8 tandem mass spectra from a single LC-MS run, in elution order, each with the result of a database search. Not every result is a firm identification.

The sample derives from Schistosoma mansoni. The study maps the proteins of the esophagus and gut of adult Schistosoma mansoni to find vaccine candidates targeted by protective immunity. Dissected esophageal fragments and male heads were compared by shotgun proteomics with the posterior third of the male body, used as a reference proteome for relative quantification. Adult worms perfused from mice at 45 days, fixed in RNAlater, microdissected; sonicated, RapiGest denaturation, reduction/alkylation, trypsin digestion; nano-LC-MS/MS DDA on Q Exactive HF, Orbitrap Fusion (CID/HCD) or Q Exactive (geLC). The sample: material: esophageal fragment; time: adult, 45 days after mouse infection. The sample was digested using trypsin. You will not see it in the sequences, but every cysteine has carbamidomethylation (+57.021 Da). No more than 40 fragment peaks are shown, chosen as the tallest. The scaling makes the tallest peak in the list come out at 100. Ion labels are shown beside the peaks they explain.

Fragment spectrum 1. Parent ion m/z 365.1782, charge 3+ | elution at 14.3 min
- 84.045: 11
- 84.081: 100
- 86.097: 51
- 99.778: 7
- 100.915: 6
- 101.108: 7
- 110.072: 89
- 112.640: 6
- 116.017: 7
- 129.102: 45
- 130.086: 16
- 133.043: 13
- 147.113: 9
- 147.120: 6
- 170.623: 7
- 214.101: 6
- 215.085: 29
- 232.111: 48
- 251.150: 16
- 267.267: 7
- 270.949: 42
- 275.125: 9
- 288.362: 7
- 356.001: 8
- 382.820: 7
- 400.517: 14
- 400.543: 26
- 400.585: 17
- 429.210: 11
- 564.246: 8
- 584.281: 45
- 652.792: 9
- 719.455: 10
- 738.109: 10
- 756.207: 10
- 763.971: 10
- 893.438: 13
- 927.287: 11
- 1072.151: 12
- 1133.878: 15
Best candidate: no confident match

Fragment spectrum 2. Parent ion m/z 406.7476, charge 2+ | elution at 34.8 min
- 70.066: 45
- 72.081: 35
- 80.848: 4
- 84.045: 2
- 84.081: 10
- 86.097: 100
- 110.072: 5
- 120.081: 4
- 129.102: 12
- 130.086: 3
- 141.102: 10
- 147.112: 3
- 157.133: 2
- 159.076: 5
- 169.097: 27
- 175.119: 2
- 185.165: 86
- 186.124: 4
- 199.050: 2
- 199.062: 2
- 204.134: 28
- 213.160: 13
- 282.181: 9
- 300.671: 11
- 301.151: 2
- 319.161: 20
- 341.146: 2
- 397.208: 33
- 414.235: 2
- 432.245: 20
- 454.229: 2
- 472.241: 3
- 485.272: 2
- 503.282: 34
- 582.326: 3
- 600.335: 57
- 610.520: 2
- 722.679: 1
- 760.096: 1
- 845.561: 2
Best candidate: no peptide assigned

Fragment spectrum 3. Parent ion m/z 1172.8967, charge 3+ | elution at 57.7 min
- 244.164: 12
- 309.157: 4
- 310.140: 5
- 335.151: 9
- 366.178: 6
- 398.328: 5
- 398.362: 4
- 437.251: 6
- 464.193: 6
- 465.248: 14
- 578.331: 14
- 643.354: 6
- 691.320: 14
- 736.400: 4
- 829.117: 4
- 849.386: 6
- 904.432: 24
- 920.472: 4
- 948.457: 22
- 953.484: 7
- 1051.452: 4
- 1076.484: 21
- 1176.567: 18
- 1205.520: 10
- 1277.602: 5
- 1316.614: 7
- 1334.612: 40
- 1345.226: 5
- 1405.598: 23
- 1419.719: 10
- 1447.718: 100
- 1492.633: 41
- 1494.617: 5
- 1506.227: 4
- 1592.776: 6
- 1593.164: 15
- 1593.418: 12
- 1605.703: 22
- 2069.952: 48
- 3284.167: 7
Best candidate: unassigned

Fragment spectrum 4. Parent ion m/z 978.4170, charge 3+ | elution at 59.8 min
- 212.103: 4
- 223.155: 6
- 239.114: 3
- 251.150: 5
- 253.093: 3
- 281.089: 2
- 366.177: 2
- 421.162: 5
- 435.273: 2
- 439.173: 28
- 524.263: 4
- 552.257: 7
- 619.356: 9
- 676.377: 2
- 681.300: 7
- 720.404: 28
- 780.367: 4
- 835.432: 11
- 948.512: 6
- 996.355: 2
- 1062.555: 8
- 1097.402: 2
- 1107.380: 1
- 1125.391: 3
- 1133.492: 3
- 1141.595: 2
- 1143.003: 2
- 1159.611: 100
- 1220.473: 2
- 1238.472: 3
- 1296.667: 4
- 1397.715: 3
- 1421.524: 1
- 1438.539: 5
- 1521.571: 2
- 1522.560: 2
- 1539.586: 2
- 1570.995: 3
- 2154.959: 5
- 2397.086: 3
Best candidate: unassigned

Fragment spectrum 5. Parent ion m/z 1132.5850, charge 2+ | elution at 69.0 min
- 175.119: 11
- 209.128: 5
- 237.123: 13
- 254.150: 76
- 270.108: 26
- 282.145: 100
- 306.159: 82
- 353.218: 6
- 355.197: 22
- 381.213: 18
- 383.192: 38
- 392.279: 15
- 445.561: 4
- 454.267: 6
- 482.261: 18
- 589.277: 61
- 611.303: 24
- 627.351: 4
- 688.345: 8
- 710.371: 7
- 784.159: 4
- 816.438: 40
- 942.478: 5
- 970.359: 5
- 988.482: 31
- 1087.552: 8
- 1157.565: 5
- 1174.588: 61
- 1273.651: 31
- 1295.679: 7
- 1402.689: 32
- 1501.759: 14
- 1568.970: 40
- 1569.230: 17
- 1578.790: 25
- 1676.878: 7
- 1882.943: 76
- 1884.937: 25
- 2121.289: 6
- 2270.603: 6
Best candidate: no peptide assigned

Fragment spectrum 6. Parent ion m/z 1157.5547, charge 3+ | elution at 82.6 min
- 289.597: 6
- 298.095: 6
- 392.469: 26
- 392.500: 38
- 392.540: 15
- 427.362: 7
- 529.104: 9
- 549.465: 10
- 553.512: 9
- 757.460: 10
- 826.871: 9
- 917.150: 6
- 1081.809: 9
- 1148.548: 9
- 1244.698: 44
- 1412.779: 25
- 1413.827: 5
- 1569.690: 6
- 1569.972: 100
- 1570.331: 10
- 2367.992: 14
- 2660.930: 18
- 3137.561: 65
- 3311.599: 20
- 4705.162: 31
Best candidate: no reliable match

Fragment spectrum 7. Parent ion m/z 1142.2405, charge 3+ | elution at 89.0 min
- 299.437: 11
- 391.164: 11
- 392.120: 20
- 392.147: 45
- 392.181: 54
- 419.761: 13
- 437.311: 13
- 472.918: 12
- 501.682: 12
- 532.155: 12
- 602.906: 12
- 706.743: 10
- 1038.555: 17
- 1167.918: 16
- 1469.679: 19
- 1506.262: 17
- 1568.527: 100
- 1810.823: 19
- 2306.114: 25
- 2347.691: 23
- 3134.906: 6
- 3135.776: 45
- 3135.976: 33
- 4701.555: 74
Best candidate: not identified

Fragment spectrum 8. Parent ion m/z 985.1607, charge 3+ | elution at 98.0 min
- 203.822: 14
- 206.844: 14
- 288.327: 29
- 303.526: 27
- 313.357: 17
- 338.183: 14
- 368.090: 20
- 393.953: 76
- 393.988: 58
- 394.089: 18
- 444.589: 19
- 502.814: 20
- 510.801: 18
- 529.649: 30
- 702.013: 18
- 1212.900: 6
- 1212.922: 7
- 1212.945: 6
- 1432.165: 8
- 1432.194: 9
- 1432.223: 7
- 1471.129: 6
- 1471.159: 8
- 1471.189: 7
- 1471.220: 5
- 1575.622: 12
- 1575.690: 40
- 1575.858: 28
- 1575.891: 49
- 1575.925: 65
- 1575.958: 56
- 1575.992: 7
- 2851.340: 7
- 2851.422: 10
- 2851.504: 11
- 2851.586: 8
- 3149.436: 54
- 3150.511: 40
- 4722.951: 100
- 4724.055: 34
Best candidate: none found